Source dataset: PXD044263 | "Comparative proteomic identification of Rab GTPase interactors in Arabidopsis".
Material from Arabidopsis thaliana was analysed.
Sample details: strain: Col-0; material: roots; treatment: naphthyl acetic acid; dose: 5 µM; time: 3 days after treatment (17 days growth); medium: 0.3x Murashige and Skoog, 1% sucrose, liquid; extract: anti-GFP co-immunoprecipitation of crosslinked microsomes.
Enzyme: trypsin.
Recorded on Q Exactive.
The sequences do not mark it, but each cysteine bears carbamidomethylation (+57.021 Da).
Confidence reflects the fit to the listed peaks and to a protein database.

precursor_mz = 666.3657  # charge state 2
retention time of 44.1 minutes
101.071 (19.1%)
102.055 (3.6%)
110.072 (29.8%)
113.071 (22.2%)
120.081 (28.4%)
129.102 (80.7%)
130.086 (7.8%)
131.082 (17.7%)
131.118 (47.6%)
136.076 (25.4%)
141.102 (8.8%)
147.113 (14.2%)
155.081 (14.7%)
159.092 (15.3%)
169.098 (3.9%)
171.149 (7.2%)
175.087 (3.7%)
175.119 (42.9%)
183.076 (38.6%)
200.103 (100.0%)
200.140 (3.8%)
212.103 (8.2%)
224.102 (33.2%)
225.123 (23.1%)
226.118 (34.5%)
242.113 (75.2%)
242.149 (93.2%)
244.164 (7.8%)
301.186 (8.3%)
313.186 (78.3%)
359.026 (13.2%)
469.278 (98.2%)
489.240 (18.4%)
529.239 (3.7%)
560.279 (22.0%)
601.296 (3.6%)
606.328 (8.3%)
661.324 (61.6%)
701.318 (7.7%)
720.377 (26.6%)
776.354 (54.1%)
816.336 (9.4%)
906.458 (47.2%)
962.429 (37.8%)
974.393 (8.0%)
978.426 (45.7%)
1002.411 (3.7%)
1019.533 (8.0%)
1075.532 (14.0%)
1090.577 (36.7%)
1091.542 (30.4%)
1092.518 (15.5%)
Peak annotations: {"Imm-Q": 101.071, "Imm-H": 110.072, "y1-H2O": 129.102, "y1-NH3": 130.086, "y1": 147.113, "Imm-W": 159.092, "b2-NH3": 225.123, "int(PAG)": 226.118, "b2": 242.149, "y2": 244.164, "y3": 301.186, "b3": 313.186, "y5": 469.278, "y6": 606.328, "y7": 720.377, "y8": 906.458, "y9": 1019.533, "y10": 1090.577}
Match: LQAIWNHPAGPK (0.75) / LQALWNHPAGPK (0.20)
The sequence fits with Ile and with Leu.
Neutral mass: 1330.717 Da